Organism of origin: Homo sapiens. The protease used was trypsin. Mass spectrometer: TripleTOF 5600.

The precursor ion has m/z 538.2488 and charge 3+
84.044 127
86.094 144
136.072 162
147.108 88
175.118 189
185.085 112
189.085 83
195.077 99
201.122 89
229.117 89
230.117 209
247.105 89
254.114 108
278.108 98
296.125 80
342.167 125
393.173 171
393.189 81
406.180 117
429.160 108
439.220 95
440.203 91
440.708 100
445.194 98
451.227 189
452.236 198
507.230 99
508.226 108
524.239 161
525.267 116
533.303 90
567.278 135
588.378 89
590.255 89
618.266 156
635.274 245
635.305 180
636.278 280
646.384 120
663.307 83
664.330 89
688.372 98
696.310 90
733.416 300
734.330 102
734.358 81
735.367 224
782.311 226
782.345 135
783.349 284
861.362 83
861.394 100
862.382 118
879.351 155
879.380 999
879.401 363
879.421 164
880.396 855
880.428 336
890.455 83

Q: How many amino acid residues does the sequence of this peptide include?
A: 13 residues.

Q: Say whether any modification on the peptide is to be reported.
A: No.

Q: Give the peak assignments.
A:
ion	m/z
y1	175.118
y3	451.227
y6	782.345
y7	879.380
y7²⁺	440.203
b2	230.117
b3	393.173
b4	507.230
b5	635.274
b6	734.358
y7-H2O	861.362
internal-PSED	429.160
Imm-E-H2O	84.044
y7²⁺ 13C	440.708

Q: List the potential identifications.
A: TQYNQVPSEDFER (confidence 99%)

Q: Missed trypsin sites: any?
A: No.

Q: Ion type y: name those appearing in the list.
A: y1, y3, y6 and y7.

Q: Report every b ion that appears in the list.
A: b2, b3, b4, b5 and b6.